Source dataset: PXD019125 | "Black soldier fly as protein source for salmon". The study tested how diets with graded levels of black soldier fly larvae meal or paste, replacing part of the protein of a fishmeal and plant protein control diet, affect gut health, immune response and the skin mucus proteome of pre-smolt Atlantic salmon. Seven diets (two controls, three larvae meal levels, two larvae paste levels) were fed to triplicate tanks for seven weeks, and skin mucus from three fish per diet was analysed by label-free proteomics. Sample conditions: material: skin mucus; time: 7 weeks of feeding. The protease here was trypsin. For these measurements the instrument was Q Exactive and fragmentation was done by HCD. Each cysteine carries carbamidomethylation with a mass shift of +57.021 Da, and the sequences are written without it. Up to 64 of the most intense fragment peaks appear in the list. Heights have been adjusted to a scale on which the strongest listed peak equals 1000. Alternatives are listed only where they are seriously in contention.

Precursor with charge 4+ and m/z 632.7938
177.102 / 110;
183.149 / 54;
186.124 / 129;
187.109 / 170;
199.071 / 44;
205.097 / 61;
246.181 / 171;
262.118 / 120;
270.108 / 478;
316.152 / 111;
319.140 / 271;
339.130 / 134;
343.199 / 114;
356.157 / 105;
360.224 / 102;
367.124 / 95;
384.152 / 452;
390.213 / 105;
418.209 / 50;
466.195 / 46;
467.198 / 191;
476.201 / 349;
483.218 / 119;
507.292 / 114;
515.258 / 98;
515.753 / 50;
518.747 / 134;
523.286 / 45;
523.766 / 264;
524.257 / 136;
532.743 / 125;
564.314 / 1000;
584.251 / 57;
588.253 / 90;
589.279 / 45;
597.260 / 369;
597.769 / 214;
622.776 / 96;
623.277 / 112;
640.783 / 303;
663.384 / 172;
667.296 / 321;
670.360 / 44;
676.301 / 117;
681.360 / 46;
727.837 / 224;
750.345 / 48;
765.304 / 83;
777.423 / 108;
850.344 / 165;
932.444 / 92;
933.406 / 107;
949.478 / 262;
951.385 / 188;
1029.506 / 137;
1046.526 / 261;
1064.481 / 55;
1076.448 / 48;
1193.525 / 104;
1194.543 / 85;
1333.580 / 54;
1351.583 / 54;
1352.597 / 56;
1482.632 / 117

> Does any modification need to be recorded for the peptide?
None.

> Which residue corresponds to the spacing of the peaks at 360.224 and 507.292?
The spacing comes out at 147.068. That corresponds to phenylalanine (F), residue mass 147.068.

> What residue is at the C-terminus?
The residue is lysine (K).

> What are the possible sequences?
SVEMHHETLESAMPGDNVGFNVK
Probability correct: 0.99

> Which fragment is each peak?
246.181 [y2]; 360.224 [y3]; 507.292 [y4]; 564.314 [y5]; 663.384 [y6]; 777.423 [y7]; 949.478 [y9]; 1046.526 [y10]; 523.766 [y10(2+)]; 589.279 [y11(2+)]; 187.109 [b2]; 316.152 [b3]; 584.251 [b5]; 850.344 [b7]; 951.385 [b8]; 476.201 [b8(2+)]; 1064.481 [b9]; 532.743 [b9(2+)]; 1193.525 [b10]; 597.260 [b10(2+)]; 640.783 [b11(2+)]; 1351.583 [b12]; 676.301 [b12(2+)]; 1482.632 [b13]; 933.406 [b17(2+)]; 343.199 [y3-17]; 932.444 [y9-17]; 1029.506 [y10-17]; 515.258 [y10-17(2+)]; 467.198 [b8-18(2+)]; 588.253 [b10-18(2+)]; 1333.580 [b12-18]; 667.296 [b12-18(2+)]; 1076.448 [b20-17(2+)]; 177.102 [int GF-28]; 205.097 [int GF]; 262.118 [int FN]; 270.108 [int PGD]; 319.140 [int GFN]; 384.152 [int PGDN]; 418.209 [int NVGF]; 483.218 [int PGDNV]; 1352.597 [b12+i]